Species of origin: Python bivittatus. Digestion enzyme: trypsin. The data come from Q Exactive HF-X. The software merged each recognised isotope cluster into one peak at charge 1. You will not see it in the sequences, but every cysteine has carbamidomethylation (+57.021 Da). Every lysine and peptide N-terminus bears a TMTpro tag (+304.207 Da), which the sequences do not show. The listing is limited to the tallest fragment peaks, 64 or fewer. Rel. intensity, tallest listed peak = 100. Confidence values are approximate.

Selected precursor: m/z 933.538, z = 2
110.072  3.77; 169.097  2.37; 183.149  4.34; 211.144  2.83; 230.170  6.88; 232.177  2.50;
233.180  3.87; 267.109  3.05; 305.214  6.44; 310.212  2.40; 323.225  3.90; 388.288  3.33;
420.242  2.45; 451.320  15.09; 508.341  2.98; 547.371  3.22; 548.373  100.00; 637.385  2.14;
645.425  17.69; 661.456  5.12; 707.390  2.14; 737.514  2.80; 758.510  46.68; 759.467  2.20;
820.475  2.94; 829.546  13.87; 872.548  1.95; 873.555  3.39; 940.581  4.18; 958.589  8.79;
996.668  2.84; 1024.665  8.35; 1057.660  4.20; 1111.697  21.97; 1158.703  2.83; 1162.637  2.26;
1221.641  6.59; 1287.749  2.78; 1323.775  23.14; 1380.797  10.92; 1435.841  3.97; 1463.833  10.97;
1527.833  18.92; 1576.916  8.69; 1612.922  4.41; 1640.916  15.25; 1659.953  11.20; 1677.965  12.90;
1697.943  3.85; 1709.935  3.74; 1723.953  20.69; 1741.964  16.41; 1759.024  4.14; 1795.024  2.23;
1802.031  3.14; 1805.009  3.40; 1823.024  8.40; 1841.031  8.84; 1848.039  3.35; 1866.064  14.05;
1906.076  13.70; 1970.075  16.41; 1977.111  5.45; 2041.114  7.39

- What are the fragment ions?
  intact tag 305.21, b1 420.24, y1 451.32, y2 548.37, y3 645.43, b4 707.39, y4 759.47, b5 820.48, b8 1221.64, precursor 1866.06

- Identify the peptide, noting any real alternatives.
  DSVTLTWNPPK
Match probability: 99%

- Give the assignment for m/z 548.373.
  The m/z 548.373 peak is y2, meaning the last 2 residues (PK), charge 1+.

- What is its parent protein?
  Titin (TTN, A0A9F5I8Y1), residues 16026 to 16036.

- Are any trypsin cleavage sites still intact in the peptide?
  Zero.

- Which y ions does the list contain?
  y1, y2, y3 and y4.